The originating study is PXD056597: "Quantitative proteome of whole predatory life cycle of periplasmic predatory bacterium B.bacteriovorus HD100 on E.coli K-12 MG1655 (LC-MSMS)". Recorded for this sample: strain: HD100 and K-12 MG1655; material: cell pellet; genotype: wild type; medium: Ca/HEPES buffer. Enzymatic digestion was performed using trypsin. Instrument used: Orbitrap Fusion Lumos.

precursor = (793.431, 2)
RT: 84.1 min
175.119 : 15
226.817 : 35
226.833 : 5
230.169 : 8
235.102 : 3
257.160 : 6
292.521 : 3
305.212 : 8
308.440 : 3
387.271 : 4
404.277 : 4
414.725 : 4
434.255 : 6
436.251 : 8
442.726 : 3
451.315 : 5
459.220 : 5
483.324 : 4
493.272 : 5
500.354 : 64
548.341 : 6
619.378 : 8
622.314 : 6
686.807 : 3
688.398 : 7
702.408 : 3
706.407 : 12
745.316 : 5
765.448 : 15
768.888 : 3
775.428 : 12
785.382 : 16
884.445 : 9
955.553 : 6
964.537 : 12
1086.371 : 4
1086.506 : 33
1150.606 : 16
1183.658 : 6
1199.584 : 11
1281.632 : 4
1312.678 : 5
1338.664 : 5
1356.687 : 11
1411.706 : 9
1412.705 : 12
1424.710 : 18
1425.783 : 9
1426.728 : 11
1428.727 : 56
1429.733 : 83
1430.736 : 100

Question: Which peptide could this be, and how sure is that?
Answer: [TMTpro]-MGEYVSDLLVR
Confidence in the match: 99%

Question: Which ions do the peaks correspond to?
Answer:
500.354	y4
1086.506	b7
785.382	b4
1150.606	y10
175.119	y1
964.537	y8
1199.584	b8
884.445	b5
436.251	b1
305.212	intact tag
622.314	b3
257.160	y2-NH3
493.272	b2
1312.678	b9
483.324	y4-NH3
387.271	y3
702.408	y6

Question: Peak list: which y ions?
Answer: y1, y3, y4, y6, y8 and y10.

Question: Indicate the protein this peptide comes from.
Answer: Polysaccharide chain length determinant N-terminal domain-containing protein (Bd3280, Q6MI89), residues 242 to 252.